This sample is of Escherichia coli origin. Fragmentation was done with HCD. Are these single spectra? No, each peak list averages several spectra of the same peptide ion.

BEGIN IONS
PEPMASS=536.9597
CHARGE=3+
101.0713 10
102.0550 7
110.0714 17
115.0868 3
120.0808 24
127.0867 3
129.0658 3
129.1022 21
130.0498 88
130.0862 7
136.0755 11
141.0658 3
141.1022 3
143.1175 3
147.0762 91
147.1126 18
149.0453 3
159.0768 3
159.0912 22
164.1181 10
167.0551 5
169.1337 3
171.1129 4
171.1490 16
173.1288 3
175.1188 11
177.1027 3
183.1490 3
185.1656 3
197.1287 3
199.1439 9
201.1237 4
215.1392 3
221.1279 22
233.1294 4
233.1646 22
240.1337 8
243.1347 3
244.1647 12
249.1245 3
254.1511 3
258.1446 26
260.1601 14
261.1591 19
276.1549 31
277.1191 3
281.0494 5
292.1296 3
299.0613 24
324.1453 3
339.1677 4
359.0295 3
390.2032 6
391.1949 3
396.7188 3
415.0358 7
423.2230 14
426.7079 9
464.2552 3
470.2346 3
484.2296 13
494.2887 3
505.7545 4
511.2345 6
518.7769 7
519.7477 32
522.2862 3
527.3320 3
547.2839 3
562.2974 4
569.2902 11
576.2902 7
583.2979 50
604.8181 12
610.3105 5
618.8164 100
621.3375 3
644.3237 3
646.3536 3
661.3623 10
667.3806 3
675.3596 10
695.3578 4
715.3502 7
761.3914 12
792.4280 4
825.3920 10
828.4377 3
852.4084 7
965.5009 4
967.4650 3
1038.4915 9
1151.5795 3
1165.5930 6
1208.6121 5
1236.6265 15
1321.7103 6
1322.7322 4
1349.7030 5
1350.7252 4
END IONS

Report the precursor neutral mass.
1607.857 Da, where the mass equals 3 times (m/z − 1.00728).

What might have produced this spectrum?
VVWHNRPFEAIIQ (confidence 99%)

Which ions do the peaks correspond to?
618.82 (b10^2), 147.08 (y1), 130.05 (y1-NH3), 583.30 (b9^2), 120.08 (imm F), 159.09 (imm W), 110.07 (imm H), 171.15 (a2), 1236.63 (b10), 260.16 (y2), 101.07 (imm Q), 675.36 (b11^2), 199.14 (b2), 518.78 (b8^2), 102.06 (imm E), 1321.71 (a11), 1165.59 (b9), 1349.70 (b11), 1322.73 (a11+i), 792.43 (b6), 1350.73 (b11+i), 396.72 (b6^2), 522.29 (b4), 494.29 (a4), 249.12 (internal-FE-CO), 324.15 (internal-WH), 277.12 (internal-FE), 129.07 (y1-H2O), 243.13 (y2-NH3)

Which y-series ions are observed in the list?
y1 and y2.

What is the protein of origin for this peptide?
Universal stress protein E (uspE, P0AAC0), residues 90 to 102.